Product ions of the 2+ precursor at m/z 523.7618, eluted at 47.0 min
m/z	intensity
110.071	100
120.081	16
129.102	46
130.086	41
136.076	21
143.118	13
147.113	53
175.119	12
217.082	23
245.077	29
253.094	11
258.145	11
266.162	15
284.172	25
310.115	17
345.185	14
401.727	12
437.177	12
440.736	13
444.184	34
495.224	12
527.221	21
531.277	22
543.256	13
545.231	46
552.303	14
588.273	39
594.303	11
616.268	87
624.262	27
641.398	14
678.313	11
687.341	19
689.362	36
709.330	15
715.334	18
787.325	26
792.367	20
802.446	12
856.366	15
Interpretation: DEIHEYIK
ID confidence: very strong
Next best: none in contention
Modifications: none; Chemical formula: C47H71N11O16; Calculated mass: 1045.5080 Da; Precursor mass error: +1.0 ppm; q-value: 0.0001; Order taken from the database: D1-E2
Peak assignments: 147.113 (y1), 552.303 (y4), 689.362 (y5), 345.185 (y5 2+), 802.446 (y6), 401.727 (y6 2+), 245.077 (b2), 495.224 (b4), 624.262 (b5), 787.325 (b6), 129.102 (y1-H2O), 130.086 (y1-NH3), 217.082 (a2), 543.256 (internal IHEY), 110.071 (imm H), 136.076 (imm Y)
Likely also present: RDGDTAVM[+15.9949]DYFHK, charge 3, m/z 524.24; its peaks: 284.172 (y2), 444.184 (b4), 545.231 (b5), 594.303 (y4), 616.268 (b6), 709.330 (y5), 715.334 (b7), 856.366 (y6)

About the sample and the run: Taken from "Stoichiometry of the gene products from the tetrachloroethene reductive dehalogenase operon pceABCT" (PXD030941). Sample from Dehalobacter restrictus. The proteins underwent trypsin digestion. Acquisition: HCD on Orbitrap Exploris 480.